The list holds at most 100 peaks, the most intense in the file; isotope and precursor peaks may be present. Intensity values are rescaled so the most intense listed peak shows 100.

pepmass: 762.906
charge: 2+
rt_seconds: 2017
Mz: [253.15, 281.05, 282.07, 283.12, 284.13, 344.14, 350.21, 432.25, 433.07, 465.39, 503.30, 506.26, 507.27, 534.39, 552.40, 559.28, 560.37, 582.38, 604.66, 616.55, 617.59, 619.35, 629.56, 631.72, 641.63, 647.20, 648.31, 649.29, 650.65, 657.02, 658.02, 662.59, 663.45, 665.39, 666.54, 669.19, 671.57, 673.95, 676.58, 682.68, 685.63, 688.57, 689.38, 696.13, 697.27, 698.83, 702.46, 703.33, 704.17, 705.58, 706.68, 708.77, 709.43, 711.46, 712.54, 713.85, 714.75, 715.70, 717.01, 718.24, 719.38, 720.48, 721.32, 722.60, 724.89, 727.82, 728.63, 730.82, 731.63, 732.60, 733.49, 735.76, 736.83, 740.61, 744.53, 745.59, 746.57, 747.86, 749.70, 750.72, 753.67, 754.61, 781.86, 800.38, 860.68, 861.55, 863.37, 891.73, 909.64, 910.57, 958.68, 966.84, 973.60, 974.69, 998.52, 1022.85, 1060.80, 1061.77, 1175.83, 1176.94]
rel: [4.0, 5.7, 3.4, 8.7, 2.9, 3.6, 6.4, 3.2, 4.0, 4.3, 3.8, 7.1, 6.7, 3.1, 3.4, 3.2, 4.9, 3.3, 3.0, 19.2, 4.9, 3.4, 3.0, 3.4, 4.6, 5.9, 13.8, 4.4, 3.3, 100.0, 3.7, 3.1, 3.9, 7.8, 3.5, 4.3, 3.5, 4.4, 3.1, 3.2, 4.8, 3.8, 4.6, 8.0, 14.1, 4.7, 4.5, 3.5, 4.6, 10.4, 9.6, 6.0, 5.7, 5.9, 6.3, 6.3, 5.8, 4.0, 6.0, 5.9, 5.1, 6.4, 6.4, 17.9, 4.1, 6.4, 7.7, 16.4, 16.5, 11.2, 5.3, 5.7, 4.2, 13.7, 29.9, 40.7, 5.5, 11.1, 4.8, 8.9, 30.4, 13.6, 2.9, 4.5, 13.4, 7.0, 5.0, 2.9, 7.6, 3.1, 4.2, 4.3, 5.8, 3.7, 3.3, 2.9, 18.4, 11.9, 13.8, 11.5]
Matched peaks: 465.39 -> b_4 | 534.39 -> b_5-H2O | 552.40 -> b_5 | 616.55 -> y_5 | 617.59 -> y_5+i | 657.02 -> y_11²⁺ | 731.63 -> y_6 | 753.67 -> p-H2O²⁺ | 860.68 -> y_7 | 861.55 -> y_7+i | 909.64 -> b_8 | 910.57 -> b_8+i | 1060.80 -> y_9 | 1061.77 -> y_9+i | 1175.83 -> y_10 | 1176.94 -> y_10+i
What it could be:
- LVHDSLEDLQVTR, near certain
PTMs: none
Elemental formula: C65H109N19O23
Monoisotopic mass: 1523.7944 Da
Bond coverage: 7 of 12
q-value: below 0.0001
Protein's organism: Canis lupus
Order not fixed by the main ion series: L1-V2, L9-R13

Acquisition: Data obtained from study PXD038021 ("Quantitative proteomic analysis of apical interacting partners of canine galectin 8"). Organism(s): Canis lupus familiaris. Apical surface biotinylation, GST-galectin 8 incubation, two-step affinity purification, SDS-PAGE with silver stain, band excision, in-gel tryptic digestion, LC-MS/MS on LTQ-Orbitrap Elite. Sample conditions: treatment: GST-galectin 8 pull-down; extract: apical biotinylation and two-step affinity purification. The proteins had been digested by trypsin. Mass spectrometer: LTQ Orbitrap Elite. Fragmentation method: CID. MS2 resolution: low (0.5 m/z tolerance).